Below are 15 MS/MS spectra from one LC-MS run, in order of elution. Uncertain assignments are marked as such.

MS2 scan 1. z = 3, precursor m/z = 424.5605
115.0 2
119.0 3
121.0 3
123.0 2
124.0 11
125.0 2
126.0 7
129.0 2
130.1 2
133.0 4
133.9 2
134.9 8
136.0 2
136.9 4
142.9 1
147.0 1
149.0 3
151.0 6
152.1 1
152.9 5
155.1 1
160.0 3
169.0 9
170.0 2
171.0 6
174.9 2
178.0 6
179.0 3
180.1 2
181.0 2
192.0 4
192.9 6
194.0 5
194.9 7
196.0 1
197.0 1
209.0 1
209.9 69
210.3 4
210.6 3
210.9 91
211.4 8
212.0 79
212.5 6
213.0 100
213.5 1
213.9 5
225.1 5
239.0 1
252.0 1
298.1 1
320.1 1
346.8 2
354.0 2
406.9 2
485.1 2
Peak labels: none
Candidate sequences: unknown

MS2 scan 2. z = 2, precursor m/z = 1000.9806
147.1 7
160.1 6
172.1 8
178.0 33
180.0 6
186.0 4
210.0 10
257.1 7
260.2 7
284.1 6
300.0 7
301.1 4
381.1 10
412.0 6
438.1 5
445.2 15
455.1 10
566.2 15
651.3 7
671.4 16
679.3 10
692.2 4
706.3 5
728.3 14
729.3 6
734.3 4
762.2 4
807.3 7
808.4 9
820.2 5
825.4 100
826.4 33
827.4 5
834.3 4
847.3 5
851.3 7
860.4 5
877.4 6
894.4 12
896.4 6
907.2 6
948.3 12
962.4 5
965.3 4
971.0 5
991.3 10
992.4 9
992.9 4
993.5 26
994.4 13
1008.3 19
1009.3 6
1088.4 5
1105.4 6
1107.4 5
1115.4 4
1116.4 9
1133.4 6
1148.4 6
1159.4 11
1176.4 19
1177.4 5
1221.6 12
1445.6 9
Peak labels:
y8	825.4
y8 iso1	826.4
y10	993.5
b8	1008.3
b10	1176.4
y6	671.4
y4	445.2
y7	728.3
y10 iso1	994.4
b7	894.4
y12	1221.6
b10-NH3	1159.4
b8-NH3	991.3
y8-NH3	808.4
y14	1445.6
b1	172.1
y2	260.2
y16++	851.3
y1	147.1
b2	300.0
y9	896.4
b7-NH3	877.4
b9	1105.4
a10	1148.4
y7 iso1	729.3
b8 iso1	1009.3
y11	1107.4
b10 iso1	1177.4
b9-NH3	1088.4
b6-H2O	762.2
Candidate sequences:
#1 [Carbamyl]-QQQQSHNNPAPGPEGQLK (prob. 0.90)
Error: +0.3 ppm
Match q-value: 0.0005

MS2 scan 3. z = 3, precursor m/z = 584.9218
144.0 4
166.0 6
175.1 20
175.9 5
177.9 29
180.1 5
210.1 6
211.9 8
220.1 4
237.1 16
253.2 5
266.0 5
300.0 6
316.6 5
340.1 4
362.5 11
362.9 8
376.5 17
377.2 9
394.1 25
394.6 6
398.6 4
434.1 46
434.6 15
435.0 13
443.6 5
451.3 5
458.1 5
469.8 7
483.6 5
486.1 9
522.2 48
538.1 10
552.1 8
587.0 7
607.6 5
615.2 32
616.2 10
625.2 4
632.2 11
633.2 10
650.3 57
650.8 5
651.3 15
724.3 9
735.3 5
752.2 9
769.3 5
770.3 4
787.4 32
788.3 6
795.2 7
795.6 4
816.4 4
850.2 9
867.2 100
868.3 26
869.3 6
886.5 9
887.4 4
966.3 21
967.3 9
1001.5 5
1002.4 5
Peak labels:
b7	867.2
y5	650.3
y4	522.2
b7++	434.1
b5	615.2
y6	787.4
b7 iso1	868.3
y6++	394.1
b8	966.3
y1	175.1
b6++	376.5
y5-H2O	632.2
b6	752.2
y7	886.5
b8 iso1	967.3
b7-NH3	850.2
b4	486.1
b9++	552.1
y6 iso1	788.3
b2	300.0
y7++	443.6
y8	1001.5
a4	458.1
y6-H2O	769.3
y7 iso1	887.4
b3-NH3	340.1
Candidate sequences:
#1 C[Pyro-carbamidomethyl]RGEEHDVHQAFER (prob. 0.75)
#2 something else (prob. 0.25)

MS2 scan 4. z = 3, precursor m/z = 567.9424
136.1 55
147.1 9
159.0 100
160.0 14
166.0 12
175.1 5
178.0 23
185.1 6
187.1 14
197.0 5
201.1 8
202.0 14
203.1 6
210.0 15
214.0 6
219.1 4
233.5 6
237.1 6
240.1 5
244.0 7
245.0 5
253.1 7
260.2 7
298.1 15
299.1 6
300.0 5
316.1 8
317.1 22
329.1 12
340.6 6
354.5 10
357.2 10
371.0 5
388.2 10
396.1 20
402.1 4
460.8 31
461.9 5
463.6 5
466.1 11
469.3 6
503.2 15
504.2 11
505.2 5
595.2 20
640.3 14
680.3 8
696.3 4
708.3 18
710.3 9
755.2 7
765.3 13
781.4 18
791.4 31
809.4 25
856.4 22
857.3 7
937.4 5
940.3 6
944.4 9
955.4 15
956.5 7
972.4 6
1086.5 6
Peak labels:
a2	159.0
y8	856.4
y5 or b5	503.2
y9	955.4
b2	187.1
y6	640.3
y3++	166.0
y4	388.2
y1	147.1
y9 iso1	956.5
y8 iso1	857.3
y2	260.2
y7	755.2
y10	1086.5
y9-H2O++	469.3
y9-H2O	937.4
Candidate sequences:
#1 SVNSDLMVTDHN[Deamidated]GAIK (prob. 0.98)
Error: +0.8 ppm
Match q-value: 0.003

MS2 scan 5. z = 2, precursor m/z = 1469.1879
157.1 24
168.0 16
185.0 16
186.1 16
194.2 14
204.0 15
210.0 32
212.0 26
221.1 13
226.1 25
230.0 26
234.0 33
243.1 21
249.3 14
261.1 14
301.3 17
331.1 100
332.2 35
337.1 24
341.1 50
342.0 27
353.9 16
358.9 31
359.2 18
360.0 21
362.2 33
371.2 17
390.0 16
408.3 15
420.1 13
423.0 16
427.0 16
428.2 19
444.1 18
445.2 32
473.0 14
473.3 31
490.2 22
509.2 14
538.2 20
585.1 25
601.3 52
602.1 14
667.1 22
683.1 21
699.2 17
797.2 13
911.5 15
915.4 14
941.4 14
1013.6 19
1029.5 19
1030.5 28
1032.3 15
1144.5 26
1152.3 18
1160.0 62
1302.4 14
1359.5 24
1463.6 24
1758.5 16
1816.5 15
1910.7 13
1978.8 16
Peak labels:
y3	331.1
y21++	1160.0
b5-H2O	601.3
y2	234.0
b4-NH3	473.3
y10	1144.5
b2	230.0
b2-H2O	212.0
b4	490.2
y9	1029.5
y4	444.1
b3-H2O	359.2
b6-NH3	699.2
y18	1978.8
y8	915.4
b8-H2O	941.4
b12-NH3	1302.4
Candidate sequences:
#1 QTFLEPQN[Deamidated]SVSSEETDDNKQNTLPSK (prob. 0.45)
#2 QTFLEPQNSVSSEETDDN[Deamidated]KQNTLPSK (prob. 0.15)
#3 QTFLEPQNSVSSEETDDNKQNTLPSK isolated at M+1 (prob. 0.10)
#4 QTFLEPQ[Deamidated]NSVSSEETDDNKQNTLPSK (prob. 0.10)
#5 something else (prob. 0.20)

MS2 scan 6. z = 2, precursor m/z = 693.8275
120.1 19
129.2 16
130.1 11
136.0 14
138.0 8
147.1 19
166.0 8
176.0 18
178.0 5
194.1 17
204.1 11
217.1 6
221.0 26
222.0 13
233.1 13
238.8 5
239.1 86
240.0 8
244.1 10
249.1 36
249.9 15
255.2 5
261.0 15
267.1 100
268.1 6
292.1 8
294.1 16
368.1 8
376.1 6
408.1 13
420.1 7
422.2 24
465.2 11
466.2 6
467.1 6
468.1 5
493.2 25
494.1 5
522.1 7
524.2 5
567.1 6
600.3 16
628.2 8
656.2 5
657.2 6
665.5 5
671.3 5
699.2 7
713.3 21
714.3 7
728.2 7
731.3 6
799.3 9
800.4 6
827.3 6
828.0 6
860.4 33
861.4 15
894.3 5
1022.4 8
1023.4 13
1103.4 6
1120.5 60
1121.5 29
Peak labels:
b2	267.1
a2	239.1
y10	1120.5
b2-H2O	249.1
y8	860.4
y10 iso1	1121.5
y5	493.2
y4	422.2
y7	713.3
y1	147.1
Imm-F	120.1
y2	294.1
y8 iso1	861.4
Imm-Y	136.0
y9	1023.4
b9	1022.4
y7 iso1	714.3
b6	731.3
y10-NH3	1103.4
b5-NH3	657.2
y5 iso1	494.1
b7	894.3
Candidate sequences:
#1 HEPYFGYAGAFK (prob. 0.99)
Error: +0.0 ppm
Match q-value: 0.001

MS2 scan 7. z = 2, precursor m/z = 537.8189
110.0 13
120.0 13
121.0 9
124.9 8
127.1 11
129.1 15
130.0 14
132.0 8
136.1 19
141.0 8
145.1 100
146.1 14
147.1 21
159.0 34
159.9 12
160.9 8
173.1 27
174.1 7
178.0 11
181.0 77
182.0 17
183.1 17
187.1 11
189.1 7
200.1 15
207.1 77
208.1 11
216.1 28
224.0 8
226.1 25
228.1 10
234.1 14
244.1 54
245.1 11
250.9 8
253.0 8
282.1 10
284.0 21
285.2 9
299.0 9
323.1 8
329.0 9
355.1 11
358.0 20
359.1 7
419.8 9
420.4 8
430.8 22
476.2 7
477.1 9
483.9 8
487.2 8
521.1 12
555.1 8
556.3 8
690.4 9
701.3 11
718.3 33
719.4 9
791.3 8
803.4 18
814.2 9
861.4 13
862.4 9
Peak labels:
y2	244.1
b5	718.3
y2-H2O	226.1
y1	147.1
Imm-Y	136.1
y1-H2O	129.1
b1	200.1
b5-NH3	701.3
b5 iso1	719.4
a2	285.2
b4	555.1
Candidate sequences:
#1 [Carbamyl]-RLELYLPK (prob. 0.35)
#2 something else (prob. 0.65)

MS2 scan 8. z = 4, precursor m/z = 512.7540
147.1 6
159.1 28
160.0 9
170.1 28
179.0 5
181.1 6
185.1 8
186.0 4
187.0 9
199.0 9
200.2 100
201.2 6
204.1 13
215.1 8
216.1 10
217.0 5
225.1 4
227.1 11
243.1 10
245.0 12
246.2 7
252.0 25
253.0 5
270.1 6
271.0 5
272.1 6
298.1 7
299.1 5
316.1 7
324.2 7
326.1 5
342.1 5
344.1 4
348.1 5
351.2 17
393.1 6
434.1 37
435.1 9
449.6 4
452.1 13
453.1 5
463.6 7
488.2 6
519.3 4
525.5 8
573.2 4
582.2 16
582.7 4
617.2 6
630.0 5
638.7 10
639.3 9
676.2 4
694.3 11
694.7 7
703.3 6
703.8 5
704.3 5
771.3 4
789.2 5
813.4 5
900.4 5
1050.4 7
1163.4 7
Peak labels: none
Candidate sequences: unidentified

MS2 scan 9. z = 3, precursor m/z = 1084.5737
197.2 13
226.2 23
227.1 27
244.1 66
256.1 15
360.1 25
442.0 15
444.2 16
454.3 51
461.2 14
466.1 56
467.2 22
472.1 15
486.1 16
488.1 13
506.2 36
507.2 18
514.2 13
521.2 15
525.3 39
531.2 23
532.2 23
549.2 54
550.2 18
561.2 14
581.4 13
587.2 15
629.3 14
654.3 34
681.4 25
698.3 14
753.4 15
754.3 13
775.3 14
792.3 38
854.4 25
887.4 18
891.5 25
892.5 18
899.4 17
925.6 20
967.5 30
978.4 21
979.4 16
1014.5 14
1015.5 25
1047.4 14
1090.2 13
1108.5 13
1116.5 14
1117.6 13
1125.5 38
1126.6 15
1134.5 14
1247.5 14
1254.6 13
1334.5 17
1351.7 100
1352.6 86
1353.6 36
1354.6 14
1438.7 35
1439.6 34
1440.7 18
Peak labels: none
Candidate sequences: no peptide assigned

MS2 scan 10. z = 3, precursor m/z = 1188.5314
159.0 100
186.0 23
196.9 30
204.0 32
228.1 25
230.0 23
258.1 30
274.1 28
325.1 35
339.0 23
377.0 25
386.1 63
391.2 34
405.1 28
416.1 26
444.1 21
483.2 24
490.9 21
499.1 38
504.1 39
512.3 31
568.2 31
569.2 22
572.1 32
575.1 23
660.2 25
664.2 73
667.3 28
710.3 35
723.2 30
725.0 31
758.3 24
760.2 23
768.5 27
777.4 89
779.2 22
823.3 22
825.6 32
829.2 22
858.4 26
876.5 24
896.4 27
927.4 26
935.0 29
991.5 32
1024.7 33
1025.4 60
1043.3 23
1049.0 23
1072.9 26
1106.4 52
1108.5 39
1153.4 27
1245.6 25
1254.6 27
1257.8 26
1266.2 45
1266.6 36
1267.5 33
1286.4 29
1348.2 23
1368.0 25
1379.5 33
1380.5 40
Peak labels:
Imm-W	159.0
y6	777.4
y5	664.2
b8	1025.4
y9	1106.4
y10	1266.2
y4	504.1
y11	1379.5
y14++	825.6
y8	991.5
b4	572.1
b2	258.1
b9	1153.4
b6	768.5
y7-H2O	858.4
a3	416.1
y7	876.5
b17++	1043.3
a2	230.0
y6-NH3	760.2
b3	444.1
Candidate sequences:
#1 [Carbamyl]-DVWKPVPC[Carbamidomethyl]QIC[Carbamidomethyl]VC[Carbamidomethyl]DNGNVLC[Carbamidomethyl]DDVIC[Carbamidomethyl]DELK (prob. 0.85)
#2 something else (prob. 0.15)
Error: +1.8 ppm
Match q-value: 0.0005

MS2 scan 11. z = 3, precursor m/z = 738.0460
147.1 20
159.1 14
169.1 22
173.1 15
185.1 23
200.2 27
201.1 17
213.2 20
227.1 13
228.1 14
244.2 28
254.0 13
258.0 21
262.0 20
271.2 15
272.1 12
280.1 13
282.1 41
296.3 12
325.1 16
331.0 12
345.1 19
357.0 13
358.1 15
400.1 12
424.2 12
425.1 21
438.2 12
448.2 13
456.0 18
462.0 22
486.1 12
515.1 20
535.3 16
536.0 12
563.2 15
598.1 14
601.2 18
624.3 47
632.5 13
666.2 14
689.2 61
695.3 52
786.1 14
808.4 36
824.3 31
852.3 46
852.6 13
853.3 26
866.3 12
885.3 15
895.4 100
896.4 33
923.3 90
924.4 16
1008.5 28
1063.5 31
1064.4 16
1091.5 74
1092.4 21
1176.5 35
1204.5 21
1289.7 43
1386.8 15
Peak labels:
y8	895.4
b7	923.3
b9	1091.5
b5	689.2
y6	695.3
y5	624.3
b6	852.3
y12	1289.7
y7	808.4
y8 iso1	896.4
a6	824.3
y9	1008.5
b1	200.2
b10	1204.5
y3	425.1
b9 iso1	1092.4
y1	147.1
y2	262.0
y3++	213.2
b5++	345.1
b7 iso1	924.4
b14-H2O++	786.1
y8++	448.2
b4++	280.1
Candidate sequences:
#1 [Carbamyl]-RNPFMYAPAILSLAAQYDK (prob. 0.40)
#2 something else (prob. 0.60)

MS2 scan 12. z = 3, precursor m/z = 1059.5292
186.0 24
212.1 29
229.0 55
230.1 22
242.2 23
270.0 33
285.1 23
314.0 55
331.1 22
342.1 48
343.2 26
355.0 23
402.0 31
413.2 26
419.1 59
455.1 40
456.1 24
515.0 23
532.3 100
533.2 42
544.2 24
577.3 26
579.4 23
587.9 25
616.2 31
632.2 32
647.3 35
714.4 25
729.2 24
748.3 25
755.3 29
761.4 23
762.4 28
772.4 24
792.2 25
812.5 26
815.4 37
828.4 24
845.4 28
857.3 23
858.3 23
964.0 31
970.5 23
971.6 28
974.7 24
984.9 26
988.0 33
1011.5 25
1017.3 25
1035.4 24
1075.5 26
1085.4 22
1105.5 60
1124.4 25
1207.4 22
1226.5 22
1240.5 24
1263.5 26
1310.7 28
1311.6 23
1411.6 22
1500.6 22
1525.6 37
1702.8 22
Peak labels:
y4	532.3
y11	1105.5
y3	419.1
b2	229.0
a3	314.0
b3	342.1
y4 iso1	533.2
b4	455.1
y15	1525.6
a8	815.4
y5	647.3
y13++	632.2
b9	971.6
y13	1263.5
y7	761.4
b10	1085.4
Candidate sequences:
#1 [Carbamyl]-ANLLSPFGKNPELQVDFGTGTGEGGDIPFR (prob. 0.40)
#2 something else (prob. 0.60)

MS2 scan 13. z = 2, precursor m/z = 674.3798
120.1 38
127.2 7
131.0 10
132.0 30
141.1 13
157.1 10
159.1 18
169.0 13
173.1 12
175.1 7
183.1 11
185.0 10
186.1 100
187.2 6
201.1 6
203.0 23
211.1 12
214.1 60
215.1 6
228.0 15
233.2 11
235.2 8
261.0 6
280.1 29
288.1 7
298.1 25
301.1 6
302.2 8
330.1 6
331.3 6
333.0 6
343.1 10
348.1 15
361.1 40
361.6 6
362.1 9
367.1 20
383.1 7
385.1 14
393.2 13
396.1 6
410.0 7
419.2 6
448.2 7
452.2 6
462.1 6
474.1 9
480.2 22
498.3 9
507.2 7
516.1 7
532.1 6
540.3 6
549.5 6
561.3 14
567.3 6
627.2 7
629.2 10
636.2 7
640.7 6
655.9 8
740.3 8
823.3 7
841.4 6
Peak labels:
a2	186.1
b2	214.1
b3	361.1
Imm-F	120.1
y1	132.0
y2	203.0
b5	561.3
b3-H2O	343.1
y2-H2O	185.0
b4	474.1
b8-NH3	841.4
Candidate sequences:
#1 NVFISPLSISSAL (prob. 0.50)
#2 NVFISPLSLSSAL (prob. 0.50)
Leucine and isoleucine cannot be told apart here.

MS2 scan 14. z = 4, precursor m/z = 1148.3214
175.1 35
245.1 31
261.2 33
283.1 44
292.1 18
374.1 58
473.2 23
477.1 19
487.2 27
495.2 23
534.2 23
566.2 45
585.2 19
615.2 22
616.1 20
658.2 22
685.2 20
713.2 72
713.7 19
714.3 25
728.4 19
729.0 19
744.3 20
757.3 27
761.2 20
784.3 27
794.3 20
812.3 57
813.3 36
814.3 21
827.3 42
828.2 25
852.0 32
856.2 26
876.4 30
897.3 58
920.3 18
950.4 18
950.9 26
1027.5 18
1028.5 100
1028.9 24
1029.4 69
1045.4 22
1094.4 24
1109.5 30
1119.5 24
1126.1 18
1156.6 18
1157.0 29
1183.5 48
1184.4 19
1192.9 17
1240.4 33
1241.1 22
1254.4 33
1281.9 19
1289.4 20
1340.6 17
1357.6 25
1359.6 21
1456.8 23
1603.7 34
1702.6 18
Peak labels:
y8	1028.5
y20+++	827.3
y1	175.1
y13	1603.7
y20++	1240.4
y14++	852.0
b15++	876.4
y11	1357.6
b10	1119.5
y12	1456.8
y5	658.2
y12++	729.0
b16++	950.4
y9	1156.6
y11-NH3	1340.6
Candidate sequences:
#1 VRTDAFM[Oxidation]PGQSFELRFLVLEN[Deamidated]EYQVFVNSKPIC[Carbamidomethyl]QFAHR (prob. 0.25)
#2 VRTDAFM[Oxidation]PGQSFELRFLVLENEYQ[Deamidated]VFVNSKPIC[Carbamidomethyl]QFAHR (prob. 0.15)
#3 VRTDAFM[Oxidation]PGQ[Deamidated]SFELRFLVLENEYQVFVNSKPIC[Carbamidomethyl]QFAHR (prob. 0.10)
#4 VRTDAFM[Oxidation]PGQSFELRFLVLENEYQVFVNSKPIC[Carbamidomethyl]QFAHR isolated at M+1 (prob. 0.10)
#5 something else (prob. 0.40)

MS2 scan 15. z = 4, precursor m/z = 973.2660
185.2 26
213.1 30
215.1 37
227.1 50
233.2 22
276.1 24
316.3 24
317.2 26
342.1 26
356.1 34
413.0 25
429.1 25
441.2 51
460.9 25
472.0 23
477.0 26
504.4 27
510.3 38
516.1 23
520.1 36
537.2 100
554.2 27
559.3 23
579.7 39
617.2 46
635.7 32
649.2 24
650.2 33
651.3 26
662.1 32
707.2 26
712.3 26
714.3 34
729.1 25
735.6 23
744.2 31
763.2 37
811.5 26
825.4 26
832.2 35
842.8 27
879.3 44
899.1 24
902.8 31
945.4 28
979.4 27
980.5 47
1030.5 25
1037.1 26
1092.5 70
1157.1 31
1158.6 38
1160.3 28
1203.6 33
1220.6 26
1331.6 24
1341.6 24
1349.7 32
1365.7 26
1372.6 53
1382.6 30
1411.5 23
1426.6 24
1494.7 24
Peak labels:
y4	537.2
y9	1092.5
b2	227.1
y6	763.2
y4-NH3	520.1
b3	356.1
y10-NH3	1203.6
y5	650.2
y11	1349.7
y8	979.4
y10	1220.6
y2	276.1
y11-H2O	1331.6
Candidate sequences:
#1 ILELPFANGTMSMLVLLPDEVSGLEQLESIINFEK (prob. 0.90)
Error: +5.2 ppm

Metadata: Digestion was done with trypsin. Ion dissociation was performed by HCD. Fragment masses are of low resolution, good to about 0.5 m/z.